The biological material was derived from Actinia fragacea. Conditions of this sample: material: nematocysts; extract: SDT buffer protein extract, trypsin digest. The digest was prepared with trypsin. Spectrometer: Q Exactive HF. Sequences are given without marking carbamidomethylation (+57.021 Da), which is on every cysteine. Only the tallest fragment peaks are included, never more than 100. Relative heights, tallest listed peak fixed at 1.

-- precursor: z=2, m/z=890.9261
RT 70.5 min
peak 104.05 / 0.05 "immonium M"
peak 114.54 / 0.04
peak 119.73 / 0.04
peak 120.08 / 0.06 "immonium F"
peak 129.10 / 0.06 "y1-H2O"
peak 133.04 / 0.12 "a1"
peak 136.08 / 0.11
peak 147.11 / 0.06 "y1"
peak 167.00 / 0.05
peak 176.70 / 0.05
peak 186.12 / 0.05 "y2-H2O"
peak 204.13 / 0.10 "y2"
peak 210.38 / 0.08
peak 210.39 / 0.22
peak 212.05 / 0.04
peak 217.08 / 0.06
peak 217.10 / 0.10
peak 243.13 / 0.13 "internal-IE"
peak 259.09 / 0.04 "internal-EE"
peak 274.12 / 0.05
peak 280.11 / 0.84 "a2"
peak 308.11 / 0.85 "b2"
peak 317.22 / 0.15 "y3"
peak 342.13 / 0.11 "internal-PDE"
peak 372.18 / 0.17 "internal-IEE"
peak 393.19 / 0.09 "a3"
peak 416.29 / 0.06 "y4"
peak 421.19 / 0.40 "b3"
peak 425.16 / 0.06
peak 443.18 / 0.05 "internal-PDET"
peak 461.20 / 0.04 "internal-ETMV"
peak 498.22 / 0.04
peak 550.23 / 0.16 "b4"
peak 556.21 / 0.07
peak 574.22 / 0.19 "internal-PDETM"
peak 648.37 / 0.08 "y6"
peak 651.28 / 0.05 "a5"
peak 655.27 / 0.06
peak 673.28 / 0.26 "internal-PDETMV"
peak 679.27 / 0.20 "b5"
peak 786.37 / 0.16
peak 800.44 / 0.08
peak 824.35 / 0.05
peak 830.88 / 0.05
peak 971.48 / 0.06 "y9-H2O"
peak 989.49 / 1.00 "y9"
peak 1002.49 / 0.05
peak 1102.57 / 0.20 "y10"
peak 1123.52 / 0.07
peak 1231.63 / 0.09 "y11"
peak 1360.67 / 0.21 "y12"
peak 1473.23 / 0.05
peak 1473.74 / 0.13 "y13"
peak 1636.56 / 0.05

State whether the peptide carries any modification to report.
None to report.

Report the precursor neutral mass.
(m/z − 1.00728) × 2 = 1779.838 Da.

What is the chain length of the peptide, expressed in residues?
The peptide is 15 residues long.

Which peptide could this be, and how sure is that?
CFIEEIPDETMVIGK [0.99]

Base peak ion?
m/z 989.49 is identified as y9, representing the last 9 residues (PDETMVIGK), charge 1+.

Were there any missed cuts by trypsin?
There are none.

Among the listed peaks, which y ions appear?
y1, y2, y3, y4, y6, y9, y10, y11, y12 and y13.